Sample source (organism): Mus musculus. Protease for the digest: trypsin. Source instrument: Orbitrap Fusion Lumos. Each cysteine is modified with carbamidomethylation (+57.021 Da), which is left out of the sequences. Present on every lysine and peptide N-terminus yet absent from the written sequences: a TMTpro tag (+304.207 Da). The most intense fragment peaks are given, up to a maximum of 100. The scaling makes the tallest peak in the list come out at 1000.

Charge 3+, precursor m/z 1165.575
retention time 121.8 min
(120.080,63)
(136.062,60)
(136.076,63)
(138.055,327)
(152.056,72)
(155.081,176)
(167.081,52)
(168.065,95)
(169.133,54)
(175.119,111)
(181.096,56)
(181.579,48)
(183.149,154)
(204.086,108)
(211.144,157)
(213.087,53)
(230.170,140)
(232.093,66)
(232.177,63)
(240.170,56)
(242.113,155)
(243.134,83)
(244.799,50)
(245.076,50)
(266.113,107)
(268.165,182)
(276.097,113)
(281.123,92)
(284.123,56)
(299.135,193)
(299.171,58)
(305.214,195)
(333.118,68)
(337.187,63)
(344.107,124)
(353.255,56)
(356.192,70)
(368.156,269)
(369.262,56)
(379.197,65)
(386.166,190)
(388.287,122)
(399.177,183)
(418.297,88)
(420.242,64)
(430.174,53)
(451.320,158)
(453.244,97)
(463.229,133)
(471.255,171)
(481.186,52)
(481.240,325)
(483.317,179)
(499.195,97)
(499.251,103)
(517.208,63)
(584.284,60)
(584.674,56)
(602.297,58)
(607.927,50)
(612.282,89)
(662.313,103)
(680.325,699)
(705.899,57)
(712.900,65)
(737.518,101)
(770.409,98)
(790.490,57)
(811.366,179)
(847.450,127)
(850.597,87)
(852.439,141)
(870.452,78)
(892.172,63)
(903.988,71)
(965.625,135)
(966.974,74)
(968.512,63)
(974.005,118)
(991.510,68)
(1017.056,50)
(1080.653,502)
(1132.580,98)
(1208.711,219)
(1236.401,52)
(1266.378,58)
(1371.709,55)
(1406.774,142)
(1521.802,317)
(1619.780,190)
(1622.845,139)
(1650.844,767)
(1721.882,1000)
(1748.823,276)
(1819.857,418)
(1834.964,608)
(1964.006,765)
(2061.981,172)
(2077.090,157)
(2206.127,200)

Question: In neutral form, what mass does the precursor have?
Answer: Taking the proton mass 1.00728 off the m/z and then multiplying by 3 gives 3493.703 Da.

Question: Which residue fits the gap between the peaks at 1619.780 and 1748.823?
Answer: Here the gap is 129.043, a match for glutamate (E) with its residue mass of 129.043.

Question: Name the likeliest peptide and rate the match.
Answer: {"KLDDQS(ph)EDEALELEGPLIMPGSGSIY": "99%"}

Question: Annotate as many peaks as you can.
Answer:
680.325,y7
811.366,y8
737.518,b1
369.262,b1²⁺
850.597,b2
965.625,b3
483.317,b3²⁺
1080.653,b4
1208.711,b5
1619.780,b8
1748.823,b9
1819.857,b10
966.974,b11²⁺
2061.981,b12
662.313,y7-H2O
1406.774,b7-H3PO4
1521.802,b8-H3PO4
1650.844,b9-H3PO4
1721.882,b10-H3PO4
1834.964,b11-H3PO4
1964.006,b12-H3PO4
2077.090,b13-H3PO4
2206.127,b14-H3PO4
155.081,int GP
183.149,int PL-CO
211.144,int PL
232.093,int SGS
242.113,int PGS
243.134,int LE
245.076,int ED
266.113,int EGP-H2O
268.165,int GPL
284.123,int EGP
299.135,int PGSG
386.166,int PGSGS
499.251,int PGSGSI
136.076,imm(Y)
305.214,intact tag

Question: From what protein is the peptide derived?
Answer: Fermitin family homolog 2 (Fermt2, Q8CIB5), residues 154 to 179.